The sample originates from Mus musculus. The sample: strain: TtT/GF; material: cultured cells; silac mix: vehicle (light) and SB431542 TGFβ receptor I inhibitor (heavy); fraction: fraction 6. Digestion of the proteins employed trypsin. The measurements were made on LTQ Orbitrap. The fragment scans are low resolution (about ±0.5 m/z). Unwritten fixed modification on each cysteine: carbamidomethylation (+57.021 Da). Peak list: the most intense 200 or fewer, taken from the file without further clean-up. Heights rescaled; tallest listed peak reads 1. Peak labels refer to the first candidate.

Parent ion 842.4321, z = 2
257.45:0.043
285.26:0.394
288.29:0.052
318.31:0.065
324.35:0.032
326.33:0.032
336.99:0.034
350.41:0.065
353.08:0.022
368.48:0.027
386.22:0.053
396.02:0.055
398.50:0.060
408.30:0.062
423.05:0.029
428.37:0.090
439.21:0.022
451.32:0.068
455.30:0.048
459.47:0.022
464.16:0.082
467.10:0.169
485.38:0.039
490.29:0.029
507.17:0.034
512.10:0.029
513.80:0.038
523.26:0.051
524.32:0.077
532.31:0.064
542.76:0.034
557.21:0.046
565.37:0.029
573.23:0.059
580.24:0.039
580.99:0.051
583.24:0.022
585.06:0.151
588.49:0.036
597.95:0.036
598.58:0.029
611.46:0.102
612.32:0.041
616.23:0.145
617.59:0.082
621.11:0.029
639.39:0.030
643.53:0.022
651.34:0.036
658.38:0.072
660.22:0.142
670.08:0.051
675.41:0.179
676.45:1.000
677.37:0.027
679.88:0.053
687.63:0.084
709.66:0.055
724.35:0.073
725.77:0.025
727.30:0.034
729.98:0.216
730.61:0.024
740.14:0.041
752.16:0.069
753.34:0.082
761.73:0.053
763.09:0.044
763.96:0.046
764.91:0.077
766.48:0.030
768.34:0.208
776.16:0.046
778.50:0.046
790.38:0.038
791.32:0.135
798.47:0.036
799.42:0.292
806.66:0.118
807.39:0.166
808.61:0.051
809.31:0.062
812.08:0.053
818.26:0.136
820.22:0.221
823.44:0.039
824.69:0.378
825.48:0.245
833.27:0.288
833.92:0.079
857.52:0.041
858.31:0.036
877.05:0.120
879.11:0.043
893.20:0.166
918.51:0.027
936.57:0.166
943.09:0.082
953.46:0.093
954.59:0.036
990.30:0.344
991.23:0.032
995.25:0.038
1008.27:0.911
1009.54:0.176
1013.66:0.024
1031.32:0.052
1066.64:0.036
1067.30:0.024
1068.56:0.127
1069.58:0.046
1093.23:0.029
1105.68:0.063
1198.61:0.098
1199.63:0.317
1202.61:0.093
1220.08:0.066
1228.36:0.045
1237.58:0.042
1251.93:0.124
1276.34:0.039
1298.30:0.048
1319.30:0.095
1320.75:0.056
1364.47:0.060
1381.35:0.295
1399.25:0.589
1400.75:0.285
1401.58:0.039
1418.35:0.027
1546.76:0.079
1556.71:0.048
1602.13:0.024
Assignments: {"464.16": "y4", "676.45": "y6", "791.32": "y7", "1068.56": "y9", "1199.63": "y10", "1399.25": "y12", "1546.76": "y13", "285.26": "b2", "386.22": "b3", "616.23": "b5", "893.20": "b7", "1008.27": "b8", "1319.30": "b11", "660.22": "b11²⁺", "658.38": "y6-H2O", "467.10": "b4-H2O", "990.30": "b8-H2O", "833.27": "prec-H2O²⁺", "677.37": "y6+i", "1069.58": "y9+i"}
Proposed peptide: HFTVMNYDPDVVLK(+6)
Assignment confidence: 99%
Other possibilities: n/a
PTMs: a heavy SILAC label on K14 | Formula: C71[13C]6H116N18O22S | Precursor error: +3.7 ppm | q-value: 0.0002 | Protein's organism: Mus musculus | Stretches of unproven order: N6-Y7, P9-D10, V12-K14